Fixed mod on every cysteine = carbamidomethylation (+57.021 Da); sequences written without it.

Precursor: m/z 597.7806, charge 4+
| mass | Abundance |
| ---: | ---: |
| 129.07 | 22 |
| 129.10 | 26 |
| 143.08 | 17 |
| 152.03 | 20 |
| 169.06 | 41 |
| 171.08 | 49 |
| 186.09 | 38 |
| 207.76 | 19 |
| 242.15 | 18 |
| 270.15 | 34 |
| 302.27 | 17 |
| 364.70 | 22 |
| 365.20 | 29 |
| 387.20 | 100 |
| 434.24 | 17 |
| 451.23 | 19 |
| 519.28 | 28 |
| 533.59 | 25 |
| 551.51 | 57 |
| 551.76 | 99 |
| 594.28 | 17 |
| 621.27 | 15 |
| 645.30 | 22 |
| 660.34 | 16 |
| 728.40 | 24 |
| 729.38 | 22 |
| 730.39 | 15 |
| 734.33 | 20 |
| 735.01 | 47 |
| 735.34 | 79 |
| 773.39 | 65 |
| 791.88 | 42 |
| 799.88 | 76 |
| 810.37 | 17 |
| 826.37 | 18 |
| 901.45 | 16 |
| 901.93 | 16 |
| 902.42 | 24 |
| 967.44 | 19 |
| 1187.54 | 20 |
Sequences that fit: {"GQP[Oxidation]GVMGFP[Oxidation]GP[Oxidation]KGNDGAP[Oxidation]GKNGER": "35%"}
Interpreted peaks:
129.07  internal-GA
143.08  internal-P[Oxidation]G-CO
169.06  b2-NH3
171.08  internal-P[Oxidation]G
186.09  b2
242.15  internal-P[Oxidation]K
270.15  internal-P[Oxidation]GV
387.20  y7²⁺
451.23  y9²⁺
533.59  y16³⁺
551.51  y22⁴⁺
551.76  y22⁴⁺+i
594.28  y12²⁺
645.30  y19³⁺
660.34  y6
735.01  y22³⁺
735.34  y22³⁺+i
773.39  y7
799.88  y16²⁺
901.45  y9
901.93  y18²⁺
902.42  y18²⁺+i
967.44  y19²⁺
1187.54  y12

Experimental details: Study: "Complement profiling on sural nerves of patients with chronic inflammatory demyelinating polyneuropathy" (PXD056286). The biological material was derived from Homo sapiens. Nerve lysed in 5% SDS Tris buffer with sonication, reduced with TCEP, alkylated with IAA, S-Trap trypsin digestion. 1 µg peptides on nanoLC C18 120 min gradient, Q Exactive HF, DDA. Recorded for this sample: material: sural nerve. Digestion: trypsin. MS2 spectra: HCD, acquired on Q Exactive HF.